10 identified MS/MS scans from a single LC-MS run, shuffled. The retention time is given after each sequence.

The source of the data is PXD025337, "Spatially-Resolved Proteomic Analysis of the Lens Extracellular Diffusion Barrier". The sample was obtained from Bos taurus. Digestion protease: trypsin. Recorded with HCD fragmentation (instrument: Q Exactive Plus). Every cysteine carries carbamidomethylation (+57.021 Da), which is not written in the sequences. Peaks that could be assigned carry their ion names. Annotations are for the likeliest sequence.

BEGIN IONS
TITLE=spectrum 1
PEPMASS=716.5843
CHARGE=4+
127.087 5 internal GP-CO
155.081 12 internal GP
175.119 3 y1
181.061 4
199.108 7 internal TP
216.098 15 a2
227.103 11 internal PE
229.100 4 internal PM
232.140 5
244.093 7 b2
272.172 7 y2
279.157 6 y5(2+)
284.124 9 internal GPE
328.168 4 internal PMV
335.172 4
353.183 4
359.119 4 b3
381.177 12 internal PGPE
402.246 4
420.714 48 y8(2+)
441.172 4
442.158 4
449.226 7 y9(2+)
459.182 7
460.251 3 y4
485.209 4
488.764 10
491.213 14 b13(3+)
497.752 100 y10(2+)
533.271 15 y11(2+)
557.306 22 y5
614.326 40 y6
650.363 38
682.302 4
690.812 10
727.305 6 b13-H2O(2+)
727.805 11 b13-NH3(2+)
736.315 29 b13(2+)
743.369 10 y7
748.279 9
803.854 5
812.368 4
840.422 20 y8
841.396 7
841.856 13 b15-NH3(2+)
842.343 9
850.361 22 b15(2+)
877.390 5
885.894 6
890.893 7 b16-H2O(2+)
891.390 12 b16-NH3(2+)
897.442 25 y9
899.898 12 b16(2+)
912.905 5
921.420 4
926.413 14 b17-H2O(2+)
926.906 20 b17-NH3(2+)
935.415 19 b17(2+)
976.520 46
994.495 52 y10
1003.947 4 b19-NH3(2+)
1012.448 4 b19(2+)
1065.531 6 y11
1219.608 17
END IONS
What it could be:
- QDDQKEEGARGPCPMVAPGPEGPSTPR (near certain, 99%)
tR = 27.8 min

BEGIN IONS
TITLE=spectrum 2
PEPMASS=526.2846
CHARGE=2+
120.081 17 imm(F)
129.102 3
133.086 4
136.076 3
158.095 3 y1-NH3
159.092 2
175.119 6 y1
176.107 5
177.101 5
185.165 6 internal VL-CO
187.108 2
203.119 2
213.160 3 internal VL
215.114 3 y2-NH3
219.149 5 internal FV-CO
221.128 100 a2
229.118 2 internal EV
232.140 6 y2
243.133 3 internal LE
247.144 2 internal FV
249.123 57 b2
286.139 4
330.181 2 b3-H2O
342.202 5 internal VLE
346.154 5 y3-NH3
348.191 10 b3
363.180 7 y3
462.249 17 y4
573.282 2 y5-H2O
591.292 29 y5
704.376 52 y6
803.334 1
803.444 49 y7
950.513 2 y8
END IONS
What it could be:
- TFVLEVMGR (near certain, 99%)
tR = 47.1 min

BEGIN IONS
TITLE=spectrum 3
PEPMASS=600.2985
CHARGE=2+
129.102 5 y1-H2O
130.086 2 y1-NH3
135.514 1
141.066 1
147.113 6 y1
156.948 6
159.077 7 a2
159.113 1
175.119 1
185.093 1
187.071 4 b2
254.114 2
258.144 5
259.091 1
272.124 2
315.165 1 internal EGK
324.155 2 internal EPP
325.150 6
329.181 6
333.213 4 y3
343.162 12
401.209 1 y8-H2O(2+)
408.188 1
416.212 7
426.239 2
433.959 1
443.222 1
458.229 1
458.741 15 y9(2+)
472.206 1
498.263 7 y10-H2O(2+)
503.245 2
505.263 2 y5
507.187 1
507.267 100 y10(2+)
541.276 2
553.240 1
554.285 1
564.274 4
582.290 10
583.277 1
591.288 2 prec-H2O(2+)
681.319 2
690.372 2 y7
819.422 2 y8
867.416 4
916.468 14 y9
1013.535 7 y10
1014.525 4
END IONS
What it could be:
- GEPPEGKGDSVK (near certain, 99%)
tR = 13.2 min

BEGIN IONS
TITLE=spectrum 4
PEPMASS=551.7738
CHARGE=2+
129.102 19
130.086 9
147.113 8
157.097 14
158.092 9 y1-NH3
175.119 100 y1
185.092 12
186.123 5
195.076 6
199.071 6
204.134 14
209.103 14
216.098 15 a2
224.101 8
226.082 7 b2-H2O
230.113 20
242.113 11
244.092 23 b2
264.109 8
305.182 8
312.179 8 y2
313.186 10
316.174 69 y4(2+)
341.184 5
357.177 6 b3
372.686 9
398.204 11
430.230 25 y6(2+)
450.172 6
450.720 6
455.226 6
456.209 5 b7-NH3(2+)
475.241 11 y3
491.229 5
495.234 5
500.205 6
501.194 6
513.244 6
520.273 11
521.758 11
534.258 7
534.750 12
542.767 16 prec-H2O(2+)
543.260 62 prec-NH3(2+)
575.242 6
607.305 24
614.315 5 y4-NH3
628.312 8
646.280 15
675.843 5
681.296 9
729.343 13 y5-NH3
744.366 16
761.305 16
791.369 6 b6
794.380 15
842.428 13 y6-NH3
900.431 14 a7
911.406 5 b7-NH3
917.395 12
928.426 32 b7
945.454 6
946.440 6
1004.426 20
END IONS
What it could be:
- NELDRYHR (near certain, 99%)
tR = 18.5 min

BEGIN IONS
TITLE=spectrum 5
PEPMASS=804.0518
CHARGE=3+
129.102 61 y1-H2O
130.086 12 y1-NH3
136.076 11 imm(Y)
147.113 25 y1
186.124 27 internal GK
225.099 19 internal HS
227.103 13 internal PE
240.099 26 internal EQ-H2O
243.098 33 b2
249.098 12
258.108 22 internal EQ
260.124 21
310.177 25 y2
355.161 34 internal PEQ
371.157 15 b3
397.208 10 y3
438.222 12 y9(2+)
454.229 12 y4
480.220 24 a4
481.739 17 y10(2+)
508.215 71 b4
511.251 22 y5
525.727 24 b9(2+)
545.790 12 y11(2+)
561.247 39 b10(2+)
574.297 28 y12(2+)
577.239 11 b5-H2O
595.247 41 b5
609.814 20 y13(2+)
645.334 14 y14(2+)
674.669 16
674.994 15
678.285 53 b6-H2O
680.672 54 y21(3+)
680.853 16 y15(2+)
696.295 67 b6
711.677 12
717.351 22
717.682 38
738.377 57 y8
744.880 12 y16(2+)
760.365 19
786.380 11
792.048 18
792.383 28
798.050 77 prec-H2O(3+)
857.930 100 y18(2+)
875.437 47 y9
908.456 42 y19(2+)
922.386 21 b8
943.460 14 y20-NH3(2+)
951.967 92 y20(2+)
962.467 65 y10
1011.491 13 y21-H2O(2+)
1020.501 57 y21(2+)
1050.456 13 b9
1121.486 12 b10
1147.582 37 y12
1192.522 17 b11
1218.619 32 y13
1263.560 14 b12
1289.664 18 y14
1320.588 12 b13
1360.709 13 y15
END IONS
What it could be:
- (+42.01)-AEQHSTPEQAAAGKSHGGLGGSYK (near certain, 99%)
tR = 23.5 min

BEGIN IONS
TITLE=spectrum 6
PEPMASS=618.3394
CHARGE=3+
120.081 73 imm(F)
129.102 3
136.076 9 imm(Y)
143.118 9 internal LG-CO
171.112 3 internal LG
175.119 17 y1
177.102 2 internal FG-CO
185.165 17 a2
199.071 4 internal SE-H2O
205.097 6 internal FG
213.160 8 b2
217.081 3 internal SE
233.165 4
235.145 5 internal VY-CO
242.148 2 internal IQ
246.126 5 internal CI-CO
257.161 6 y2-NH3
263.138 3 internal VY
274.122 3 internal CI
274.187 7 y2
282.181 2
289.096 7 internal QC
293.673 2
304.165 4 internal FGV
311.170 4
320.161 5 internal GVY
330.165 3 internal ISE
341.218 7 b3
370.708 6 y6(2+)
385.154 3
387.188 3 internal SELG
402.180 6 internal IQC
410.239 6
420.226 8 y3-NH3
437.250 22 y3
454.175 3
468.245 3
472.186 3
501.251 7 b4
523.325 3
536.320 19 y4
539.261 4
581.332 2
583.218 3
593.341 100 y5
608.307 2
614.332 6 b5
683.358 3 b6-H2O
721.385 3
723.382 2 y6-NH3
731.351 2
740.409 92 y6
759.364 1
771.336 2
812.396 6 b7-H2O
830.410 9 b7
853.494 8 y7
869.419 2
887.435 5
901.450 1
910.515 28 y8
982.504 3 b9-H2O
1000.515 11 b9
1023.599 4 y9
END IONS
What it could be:
- VIQCISELGIFGVYVR (near certain, 99%)
tR = 60.7 min

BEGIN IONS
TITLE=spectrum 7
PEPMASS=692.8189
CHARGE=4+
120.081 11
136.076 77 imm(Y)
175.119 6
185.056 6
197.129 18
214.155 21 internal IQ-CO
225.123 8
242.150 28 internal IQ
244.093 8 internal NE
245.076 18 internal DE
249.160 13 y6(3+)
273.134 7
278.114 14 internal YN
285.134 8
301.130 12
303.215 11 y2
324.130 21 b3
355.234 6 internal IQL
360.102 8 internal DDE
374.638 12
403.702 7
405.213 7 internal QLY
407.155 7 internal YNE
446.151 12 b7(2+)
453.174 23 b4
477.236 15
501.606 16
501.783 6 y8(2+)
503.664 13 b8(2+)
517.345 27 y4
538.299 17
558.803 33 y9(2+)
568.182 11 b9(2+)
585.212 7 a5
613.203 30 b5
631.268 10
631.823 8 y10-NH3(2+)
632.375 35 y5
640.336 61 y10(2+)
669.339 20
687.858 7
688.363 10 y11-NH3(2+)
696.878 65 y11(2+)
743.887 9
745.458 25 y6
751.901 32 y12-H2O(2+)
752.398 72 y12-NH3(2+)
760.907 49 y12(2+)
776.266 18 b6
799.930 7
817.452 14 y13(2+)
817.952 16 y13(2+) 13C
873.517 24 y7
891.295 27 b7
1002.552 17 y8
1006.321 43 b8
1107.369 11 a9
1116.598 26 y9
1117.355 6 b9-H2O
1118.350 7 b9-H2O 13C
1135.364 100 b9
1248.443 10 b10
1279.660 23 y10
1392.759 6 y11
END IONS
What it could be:
- DAHECYDDEIQLYNEQIDTLRK (near certain, 99%)
tR = 44.0 min

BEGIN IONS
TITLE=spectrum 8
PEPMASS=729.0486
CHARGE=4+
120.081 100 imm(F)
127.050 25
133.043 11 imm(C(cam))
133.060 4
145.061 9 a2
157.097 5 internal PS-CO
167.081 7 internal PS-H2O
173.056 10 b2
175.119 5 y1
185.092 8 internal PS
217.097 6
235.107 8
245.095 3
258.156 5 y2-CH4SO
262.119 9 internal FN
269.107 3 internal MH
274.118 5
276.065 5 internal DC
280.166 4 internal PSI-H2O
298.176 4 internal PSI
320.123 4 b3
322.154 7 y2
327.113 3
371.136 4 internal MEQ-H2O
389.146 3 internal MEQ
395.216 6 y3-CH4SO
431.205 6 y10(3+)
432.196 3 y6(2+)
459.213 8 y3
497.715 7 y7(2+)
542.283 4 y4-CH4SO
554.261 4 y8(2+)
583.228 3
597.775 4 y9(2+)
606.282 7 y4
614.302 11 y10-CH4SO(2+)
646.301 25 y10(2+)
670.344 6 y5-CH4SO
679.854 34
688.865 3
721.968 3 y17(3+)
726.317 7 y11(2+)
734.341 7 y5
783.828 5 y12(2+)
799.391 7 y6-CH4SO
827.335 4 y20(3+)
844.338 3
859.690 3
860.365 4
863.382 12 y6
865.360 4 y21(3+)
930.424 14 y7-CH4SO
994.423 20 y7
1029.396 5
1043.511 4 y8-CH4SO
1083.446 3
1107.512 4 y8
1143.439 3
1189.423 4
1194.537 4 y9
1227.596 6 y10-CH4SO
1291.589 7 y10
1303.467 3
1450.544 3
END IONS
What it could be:
- GDFNGQMHETTEDCPSIMEQFHM(+15.99)R (near certain, 99%)
tR = 39.3 min

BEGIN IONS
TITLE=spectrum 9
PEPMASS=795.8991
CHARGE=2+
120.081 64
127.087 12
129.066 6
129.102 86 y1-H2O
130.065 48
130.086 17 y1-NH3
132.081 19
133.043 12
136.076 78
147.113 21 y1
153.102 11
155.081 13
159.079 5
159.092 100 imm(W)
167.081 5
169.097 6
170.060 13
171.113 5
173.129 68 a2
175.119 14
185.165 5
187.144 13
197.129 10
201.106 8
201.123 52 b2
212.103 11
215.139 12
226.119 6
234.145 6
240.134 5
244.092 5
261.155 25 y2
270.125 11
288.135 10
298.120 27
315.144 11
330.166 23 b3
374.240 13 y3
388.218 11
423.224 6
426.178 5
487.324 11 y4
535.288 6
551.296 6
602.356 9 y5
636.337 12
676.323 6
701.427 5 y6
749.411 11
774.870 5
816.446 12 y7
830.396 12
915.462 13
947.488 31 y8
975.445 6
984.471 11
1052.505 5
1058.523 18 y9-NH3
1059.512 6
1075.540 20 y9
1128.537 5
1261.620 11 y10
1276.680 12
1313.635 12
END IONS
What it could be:
- SLEWQMDVDLLNK (near certain, 99%)
tR = 52.9 min

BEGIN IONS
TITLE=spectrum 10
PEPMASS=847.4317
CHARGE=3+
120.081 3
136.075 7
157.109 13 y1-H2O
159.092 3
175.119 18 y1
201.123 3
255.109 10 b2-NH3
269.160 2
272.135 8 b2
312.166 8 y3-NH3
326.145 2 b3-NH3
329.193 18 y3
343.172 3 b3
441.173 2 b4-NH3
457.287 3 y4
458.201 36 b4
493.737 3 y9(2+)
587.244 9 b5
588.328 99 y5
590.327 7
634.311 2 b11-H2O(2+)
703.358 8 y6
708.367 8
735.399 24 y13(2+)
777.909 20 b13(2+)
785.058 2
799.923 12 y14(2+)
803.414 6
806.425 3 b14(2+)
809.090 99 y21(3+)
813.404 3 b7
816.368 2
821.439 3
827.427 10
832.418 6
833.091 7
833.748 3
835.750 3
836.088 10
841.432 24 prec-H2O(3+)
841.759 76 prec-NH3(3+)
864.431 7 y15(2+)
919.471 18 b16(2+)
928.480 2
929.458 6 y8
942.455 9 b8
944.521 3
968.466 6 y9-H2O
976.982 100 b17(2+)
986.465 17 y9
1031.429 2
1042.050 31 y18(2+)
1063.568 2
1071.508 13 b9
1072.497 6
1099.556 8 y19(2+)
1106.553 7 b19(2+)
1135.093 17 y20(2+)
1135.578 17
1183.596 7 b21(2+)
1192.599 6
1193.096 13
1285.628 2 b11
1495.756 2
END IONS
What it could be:
- DRADEILEETLLRGPEDMKPGR (near certain, 99%)
tR = 49.8 min